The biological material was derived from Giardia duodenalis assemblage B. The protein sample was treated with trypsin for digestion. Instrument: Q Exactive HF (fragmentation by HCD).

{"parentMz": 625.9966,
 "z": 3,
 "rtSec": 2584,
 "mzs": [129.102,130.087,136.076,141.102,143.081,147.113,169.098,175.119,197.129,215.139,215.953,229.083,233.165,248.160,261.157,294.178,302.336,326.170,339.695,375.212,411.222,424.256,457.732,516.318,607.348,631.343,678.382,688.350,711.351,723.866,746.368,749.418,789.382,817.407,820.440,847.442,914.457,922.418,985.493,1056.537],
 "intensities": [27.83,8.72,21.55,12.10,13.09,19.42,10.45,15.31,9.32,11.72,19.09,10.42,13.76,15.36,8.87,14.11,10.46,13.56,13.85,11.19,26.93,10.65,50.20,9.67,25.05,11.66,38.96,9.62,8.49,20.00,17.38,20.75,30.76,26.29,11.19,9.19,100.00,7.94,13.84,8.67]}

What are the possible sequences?
AAPVEPLAAAAPADDDLLR
Match probability: 99%

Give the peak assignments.
y8 (914.457); y8++ (457.732); b7 (678.382); EPLA internal (411.222); y7 (817.407); PVEPLA internal (607.348); b8 (749.418); y6 (746.368); y1 (175.119); y9 (985.493); PVE internal (326.170); b2 (143.081); AP-CO internal (141.102); y5 (631.343); PLAAA internal (424.256); AP internal (169.098); y4 (516.318); PV internal (197.129); y10 (1056.537)

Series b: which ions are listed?
b2, b7 and b8.

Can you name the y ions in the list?
y1, y4, y5, y6, y7, y8, y9 and y10.

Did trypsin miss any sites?
Zero missed sites.